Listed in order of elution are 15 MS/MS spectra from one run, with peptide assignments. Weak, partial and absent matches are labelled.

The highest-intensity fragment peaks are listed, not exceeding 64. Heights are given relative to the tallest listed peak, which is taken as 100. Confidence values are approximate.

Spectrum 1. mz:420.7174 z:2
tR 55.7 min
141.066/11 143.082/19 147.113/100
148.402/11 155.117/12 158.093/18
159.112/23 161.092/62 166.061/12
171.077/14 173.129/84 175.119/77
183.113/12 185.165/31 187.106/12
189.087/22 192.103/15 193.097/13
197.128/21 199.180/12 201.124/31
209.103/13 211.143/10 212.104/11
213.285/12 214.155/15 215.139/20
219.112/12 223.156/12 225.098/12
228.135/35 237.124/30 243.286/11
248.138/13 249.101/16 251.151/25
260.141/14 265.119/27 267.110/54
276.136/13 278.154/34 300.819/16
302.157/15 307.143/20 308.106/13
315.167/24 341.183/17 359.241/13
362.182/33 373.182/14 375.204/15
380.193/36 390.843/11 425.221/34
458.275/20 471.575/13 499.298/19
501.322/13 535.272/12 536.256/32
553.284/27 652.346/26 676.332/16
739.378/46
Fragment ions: 147.113 y1; 161.092 a2; 171.077 b2-H2O; 189.087 b2; 260.141 y2-H2O; 278.154 y2; 315.167 int(SVQ); 375.204 int(VQF); 425.221 y3; 535.272 y4-H2O; 536.256 y4-NH3; 553.284 y4; 652.346 y5; 739.378 y6
Plausible peptides:
#1 TSVQFMK (99%)

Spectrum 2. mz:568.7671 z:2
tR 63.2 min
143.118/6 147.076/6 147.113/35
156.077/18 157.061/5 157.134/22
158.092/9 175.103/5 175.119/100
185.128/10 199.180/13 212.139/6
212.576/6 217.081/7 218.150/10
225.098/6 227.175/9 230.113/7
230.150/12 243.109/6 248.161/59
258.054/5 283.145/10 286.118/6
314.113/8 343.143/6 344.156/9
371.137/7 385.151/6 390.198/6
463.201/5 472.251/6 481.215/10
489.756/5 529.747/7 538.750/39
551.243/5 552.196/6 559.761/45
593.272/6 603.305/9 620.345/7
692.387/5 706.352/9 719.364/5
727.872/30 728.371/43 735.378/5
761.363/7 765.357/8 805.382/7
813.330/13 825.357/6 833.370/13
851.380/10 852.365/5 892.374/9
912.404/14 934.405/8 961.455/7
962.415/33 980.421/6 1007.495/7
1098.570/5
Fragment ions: 157.134 a2; 158.092 y1-NH3; 175.119 y1; 185.128 b2; 472.251 y4; 552.196 b5; 559.761 precursor-H2O++; 833.370 b8; 962.415 b9
Plausible peptides:
#1 AIAEELAPER + a calcium ion in place of two protons (+37.947 Da) (site open) (55%)
#2 anything else (45%)

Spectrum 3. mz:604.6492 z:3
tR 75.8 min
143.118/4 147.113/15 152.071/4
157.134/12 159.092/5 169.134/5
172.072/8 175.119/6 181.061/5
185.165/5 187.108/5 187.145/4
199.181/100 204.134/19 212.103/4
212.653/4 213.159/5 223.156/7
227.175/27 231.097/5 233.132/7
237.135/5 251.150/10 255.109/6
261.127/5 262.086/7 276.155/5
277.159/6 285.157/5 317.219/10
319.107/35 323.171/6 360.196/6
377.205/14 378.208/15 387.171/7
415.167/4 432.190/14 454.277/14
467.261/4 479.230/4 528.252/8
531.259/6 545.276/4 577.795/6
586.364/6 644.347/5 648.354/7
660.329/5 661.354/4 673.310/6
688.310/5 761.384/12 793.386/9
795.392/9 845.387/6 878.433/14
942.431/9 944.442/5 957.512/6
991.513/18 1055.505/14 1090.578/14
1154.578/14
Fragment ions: 147.113 y1; 172.072 int(GN); 185.165 int(IV-CO); 187.108 y2-NH3; 199.181 a2; 204.134 y2; 213.159 int(IV); 223.156 int(HL-CO); 227.175 b2; 233.132 int(M[+15.9949]I-CO); 251.150 int(HL); 261.127 int(M[+15.9949]I); 262.086 int(NM[+15.9949]); 285.157 int(LGN); 317.219 y3; 319.107 int(GNM[+15.9949]); 360.196 int(M[+15.9949]IV); 432.190 int(LGNM[+15.9949]); 454.277 y4; 528.252 y9++; 545.276 b5; 577.795 y10++; 648.354 y6; 761.384 y14-CH4SO++; 793.386 y14++; 942.431 y8; 1055.505 y9; 1154.578 y10
Plausible peptides:
#1 LLGNM[+15.9949]IVIM[+31.9898]MGHHLGK (45%)
#2 LLGNM[+15.9949]IVIMM[+31.9898]GHHLGK (40%)

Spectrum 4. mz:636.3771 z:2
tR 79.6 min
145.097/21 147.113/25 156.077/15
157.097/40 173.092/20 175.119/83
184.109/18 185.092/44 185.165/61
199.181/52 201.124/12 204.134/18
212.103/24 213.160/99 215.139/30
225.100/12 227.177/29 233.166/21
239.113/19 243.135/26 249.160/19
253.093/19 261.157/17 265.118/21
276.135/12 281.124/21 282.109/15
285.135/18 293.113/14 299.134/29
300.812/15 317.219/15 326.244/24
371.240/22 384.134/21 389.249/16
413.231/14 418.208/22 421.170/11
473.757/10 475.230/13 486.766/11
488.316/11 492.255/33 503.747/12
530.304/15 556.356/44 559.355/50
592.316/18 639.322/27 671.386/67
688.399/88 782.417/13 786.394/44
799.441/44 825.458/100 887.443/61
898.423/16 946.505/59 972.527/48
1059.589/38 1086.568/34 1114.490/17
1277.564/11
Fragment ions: 175.119 y1; 185.165 a2; 213.160 b2; 326.244 b3; 371.240 y3; 473.757 y8++; 530.304 y9++; 556.356 y5; 671.386 y6; 782.417 y7-NH3; 799.441 y7; 946.505 y8; 1059.589 y9
Plausible peptides:
#1 VLLFQN[+0.9840]GKPVR (99%)

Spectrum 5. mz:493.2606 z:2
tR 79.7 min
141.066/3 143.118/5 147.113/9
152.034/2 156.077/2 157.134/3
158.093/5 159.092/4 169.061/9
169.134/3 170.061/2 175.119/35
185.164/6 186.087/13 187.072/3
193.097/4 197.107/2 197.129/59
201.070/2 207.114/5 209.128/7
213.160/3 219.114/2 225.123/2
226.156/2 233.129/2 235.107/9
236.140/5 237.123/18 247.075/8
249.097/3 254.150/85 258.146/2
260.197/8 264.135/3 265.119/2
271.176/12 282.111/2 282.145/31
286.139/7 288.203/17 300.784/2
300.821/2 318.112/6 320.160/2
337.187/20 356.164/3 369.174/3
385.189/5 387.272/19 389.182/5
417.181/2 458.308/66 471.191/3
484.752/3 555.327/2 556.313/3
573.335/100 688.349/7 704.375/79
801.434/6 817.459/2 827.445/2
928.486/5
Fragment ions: 141.066 a2; 152.034 b2-NH3; 158.093 y1-NH3; 169.061 b2; 175.119 y1; 185.164 int(VI-CO); 187.072 int(DA); 197.129 int(Q[-17.0265]I-CO); 213.160 int(VI); 225.123 int(Q[-17.0265]I); 247.075 int(MD); 254.150 a3; 264.135 b3-H2O; 265.119 b3-NH3; 271.176 y2-NH3; 282.145 b3; 286.139 int(DAV); 288.203 y2; 318.112 int(MDA); 356.164 int(Q[-17.0265]IM); 387.272 y3; 417.181 int(MDAV); 458.308 y4; 471.191 int(Q[-17.0265]IMD); 484.752 precursor-NH3++; 555.327 y5-H2O; 556.313 y5-NH3; 573.335 y5; 704.375 y6; 817.459 y7; 928.486 y8
Plausible peptides:
#1 GQ[-17.0265]IMDAVIR (70%)
#2 anything else (30%)

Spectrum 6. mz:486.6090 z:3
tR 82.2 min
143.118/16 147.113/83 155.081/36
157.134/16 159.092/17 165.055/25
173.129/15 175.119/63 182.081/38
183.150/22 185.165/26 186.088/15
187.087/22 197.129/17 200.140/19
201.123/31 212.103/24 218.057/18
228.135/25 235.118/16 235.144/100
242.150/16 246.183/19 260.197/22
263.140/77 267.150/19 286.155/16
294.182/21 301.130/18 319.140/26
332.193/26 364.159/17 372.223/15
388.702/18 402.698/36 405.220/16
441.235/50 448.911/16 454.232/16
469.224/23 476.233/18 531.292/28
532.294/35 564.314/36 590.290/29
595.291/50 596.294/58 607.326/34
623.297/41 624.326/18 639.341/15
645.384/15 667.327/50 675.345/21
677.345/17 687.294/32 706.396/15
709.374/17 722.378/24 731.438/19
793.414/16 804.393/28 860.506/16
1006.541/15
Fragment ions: 147.113 y1; 183.150 a2; 332.193 y3; 590.290 y5-NH3; 607.326 y5; 706.396 y6; 1006.541 y8
Plausible peptides:
#1 IPGLADK[+57.0215]VFQGQK (35%)
#2 anything else (65%)

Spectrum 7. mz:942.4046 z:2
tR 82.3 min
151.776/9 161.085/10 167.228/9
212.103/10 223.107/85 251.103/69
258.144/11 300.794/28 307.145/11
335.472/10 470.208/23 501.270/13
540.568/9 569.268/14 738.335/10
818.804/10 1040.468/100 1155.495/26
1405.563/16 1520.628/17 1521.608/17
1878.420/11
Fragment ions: 223.107 a2; 251.103 b2; 307.145 y2; 470.208 y3; 569.268 y4; 1040.468 y9; 1155.495 y10; 1520.628 y13
Plausible peptides:
#1 SYIDSYDPSTGEVYC[+57.0215]K (90%)

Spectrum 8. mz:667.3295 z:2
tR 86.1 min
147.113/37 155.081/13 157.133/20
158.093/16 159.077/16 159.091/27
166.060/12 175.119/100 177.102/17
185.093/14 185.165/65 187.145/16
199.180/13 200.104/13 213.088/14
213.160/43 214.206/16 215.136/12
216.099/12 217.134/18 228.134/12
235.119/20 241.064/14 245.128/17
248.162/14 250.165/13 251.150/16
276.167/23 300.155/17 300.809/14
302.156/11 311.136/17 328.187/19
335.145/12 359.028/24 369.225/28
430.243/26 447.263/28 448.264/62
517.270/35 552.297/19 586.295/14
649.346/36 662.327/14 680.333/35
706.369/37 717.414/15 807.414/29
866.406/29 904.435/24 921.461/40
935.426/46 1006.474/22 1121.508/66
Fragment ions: 155.081 int(PG); 158.093 y1-NH3; 159.077 int(GT); 159.091 imm(W); 175.119 y1; 185.093 int(SP); 185.165 a2; 213.160 b2; 276.167 y2; 300.155 int(LDA); 328.187 b3; 430.243 y4; 517.270 y5; 662.327 y6-H2O; 680.333 y6; 866.406 y7; 904.435 b8; 935.426 y8; 1006.474 y9; 1121.508 y10
Plausible peptides:
#1 VLDAS[-18.0106]WYSPGTR (90%)

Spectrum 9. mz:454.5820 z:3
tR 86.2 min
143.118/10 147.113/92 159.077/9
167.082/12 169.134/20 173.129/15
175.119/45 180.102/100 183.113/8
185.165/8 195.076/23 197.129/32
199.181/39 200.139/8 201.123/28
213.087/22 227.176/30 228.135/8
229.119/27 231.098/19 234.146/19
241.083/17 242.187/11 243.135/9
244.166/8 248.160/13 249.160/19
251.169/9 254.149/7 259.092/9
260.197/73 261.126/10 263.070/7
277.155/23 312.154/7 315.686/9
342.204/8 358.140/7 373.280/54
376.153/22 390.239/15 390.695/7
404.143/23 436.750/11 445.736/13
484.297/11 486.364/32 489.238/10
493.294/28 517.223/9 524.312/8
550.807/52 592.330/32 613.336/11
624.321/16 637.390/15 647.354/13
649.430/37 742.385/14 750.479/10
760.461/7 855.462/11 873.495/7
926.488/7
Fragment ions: 175.119 y1; 197.129 b2-CH4SO; 251.169 y4++; 261.126 b2; 312.154 b3-CH4SO; 315.686 y5++; 342.204 int(DLL); 358.140 b3-H2O; 376.153 b3; 436.750 y7++; 484.297 y4-NH3; 489.238 b4; 493.294 y8++; 550.807 y9++; 613.336 y5-NH3; 624.321 y10++; 742.385 y6-NH3; 855.462 y7-NH3
Plausible peptides:
#1 LM[+15.9949]DLLEEGLRR picked at isotope +1 (99%)

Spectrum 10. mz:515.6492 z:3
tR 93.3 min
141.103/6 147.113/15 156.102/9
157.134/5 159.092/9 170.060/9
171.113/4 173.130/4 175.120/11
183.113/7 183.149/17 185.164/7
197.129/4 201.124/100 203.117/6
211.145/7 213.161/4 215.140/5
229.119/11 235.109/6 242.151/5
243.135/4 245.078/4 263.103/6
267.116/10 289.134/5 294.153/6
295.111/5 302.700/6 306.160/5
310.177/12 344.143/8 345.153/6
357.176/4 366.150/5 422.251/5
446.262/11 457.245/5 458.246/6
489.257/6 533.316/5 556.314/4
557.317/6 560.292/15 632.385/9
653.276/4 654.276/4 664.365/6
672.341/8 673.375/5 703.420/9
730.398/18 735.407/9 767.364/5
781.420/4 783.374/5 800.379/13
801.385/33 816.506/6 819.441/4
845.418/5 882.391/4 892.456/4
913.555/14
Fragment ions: 147.113 y1; 183.149 a2; 211.145 b2; 533.316 b5; 632.385 b6; 703.420 y6; 816.506 y7; 913.555 b9
Plausible peptides:
#1 PLKGHVPLALC[+57.0215]VLK (90%)

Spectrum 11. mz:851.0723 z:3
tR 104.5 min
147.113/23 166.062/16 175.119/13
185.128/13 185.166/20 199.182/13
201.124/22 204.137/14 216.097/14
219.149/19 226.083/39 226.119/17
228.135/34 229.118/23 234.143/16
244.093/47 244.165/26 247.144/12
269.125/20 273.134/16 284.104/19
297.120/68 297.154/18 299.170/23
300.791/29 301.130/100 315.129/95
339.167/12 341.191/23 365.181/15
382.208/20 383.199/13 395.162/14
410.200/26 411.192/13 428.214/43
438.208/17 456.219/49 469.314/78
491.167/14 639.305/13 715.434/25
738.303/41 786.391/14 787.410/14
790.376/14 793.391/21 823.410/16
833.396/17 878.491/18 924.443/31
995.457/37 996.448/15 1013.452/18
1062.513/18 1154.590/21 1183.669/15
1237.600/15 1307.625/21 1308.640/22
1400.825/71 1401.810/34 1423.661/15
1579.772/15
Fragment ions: 147.113 y1; 216.097 a2; 226.083 b2-H2O; 244.093 b2; 297.120 b3-H2O; 299.170 int(NAL); 315.129 b3; 341.191 y3; 410.200 b4-H2O; 411.192 b4-NH3; 428.214 b4; 438.208 y4-H2O; 456.219 y4; 786.391 b7; 790.376 y15++; 793.391 y7; 924.443 y8; 995.457 y9; 1062.513 y20++; 1579.772 y15
Plausible peptides:
#1 ENALVQMADGSQAQLAMSHLN[+0.9840]GHK (90%)

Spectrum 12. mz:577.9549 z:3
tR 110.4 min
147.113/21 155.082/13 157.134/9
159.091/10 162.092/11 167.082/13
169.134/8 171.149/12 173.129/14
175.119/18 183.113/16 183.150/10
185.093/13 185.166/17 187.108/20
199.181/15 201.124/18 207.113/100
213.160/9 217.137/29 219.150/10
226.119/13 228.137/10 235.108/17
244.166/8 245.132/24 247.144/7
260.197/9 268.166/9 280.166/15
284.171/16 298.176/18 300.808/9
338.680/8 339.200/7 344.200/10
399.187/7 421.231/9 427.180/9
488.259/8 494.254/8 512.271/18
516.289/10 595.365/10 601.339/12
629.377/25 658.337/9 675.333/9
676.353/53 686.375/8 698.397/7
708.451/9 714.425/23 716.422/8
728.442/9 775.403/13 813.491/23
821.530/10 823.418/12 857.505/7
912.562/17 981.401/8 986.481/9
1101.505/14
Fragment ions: 147.113 y1; 207.113 a2; 235.108 b2; 280.166 int(PSL-H2O); 284.171 y2; 298.176 int(PSL); 338.680 y6++; 421.231 y3; 512.271 int(PSLVD); 658.337 y6-H2O; 675.333 int(PSLVDY); 676.353 y6; 823.418 y7; 986.481 y8; 1101.505 y9
Plausible peptides:
#1 SFPSLVDYFPGTHHK (99%)

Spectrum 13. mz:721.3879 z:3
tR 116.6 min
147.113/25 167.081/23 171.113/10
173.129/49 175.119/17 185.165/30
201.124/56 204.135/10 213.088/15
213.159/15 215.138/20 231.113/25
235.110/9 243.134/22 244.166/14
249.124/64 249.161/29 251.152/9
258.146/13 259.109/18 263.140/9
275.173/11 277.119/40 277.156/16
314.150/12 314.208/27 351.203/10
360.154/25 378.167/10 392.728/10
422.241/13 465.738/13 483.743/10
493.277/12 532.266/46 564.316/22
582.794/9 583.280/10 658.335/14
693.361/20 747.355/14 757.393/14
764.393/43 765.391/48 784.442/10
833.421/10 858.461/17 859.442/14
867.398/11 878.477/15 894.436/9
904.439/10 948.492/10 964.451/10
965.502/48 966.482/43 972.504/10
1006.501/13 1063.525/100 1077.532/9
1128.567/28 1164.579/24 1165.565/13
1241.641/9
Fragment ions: -
Plausible peptides: unassigned

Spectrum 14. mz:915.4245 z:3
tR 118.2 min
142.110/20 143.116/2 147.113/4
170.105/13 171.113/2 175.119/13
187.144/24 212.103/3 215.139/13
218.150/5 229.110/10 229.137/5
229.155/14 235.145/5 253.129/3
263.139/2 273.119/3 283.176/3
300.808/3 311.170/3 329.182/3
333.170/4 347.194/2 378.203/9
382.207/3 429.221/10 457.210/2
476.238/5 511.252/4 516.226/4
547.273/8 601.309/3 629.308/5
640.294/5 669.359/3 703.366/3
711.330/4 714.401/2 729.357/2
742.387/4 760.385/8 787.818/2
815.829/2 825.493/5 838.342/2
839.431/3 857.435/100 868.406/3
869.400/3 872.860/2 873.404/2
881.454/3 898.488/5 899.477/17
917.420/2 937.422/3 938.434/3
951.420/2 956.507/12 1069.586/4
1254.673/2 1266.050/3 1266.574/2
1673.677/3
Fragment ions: 147.113 y1; 171.113 int(IG); 187.144 a2; 212.103 int(PGG); 215.139 b2; 218.150 y2; 235.145 int(YV-CO); 263.139 int(YV); 273.119 int(SGQ); 311.170 int(VPGG); 329.182 y3-H2O; 347.194 y3; 378.203 b3; 382.207 int(PGGVA); 429.221 y9++; 476.238 y4; 511.252 int(PGGVAE); 547.273 y5; 629.308 y6-NH3; 703.366 y7; 760.385 y8; 839.431 y9-H2O; 857.435 y9; 956.507 y10; 1069.586 y11; 1254.673 y13
Plausible peptides:
#1 TIYVSGQIGM[+15.9949]DPSSGQLVPGGVAEEAK with a calcium ion in place of two protons (+37.947 Da) (unlocalised) (85%)
#2 anything else (15%)

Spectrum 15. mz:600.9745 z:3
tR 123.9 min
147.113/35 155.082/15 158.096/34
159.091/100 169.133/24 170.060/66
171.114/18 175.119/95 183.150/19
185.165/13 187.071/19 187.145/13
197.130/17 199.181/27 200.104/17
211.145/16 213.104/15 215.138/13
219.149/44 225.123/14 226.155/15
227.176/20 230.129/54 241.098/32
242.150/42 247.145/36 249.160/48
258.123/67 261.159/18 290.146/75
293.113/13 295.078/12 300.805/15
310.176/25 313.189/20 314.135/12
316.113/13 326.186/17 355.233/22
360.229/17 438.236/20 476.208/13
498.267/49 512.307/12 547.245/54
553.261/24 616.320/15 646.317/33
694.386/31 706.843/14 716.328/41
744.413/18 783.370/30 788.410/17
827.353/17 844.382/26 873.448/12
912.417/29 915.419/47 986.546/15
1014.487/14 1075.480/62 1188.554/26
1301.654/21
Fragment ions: 159.091 imm(W); 175.119 y1; 230.129 a2; 242.150 int(VAA); 258.123 b2; 290.146 y2; 313.189 int(AIQ); 355.233 int(IQL); 476.208 y4; 547.245 y5; 646.317 y6; 706.843 y12-NH3++; 783.370 y7; 912.417 y8; 1075.480 y9; 1188.554 y10; 1301.654 y11
Plausible peptides:
#1 WAIQLLYEHVAADDR picked at isotope +1 (99%)

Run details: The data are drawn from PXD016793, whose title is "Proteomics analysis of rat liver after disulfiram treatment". The sample under study is from Rattus norvegicus. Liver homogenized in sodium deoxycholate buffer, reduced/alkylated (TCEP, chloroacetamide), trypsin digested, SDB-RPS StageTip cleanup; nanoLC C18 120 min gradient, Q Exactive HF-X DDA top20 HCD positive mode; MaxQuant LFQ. Sample details: strain: Sprague-Dawley; material: liver; treatment: disulfiram; dose: 100 mg/kg body weight; medium: standard diet; time: 12 weeks. Enzyme: trypsin. Fragmentation = HCD.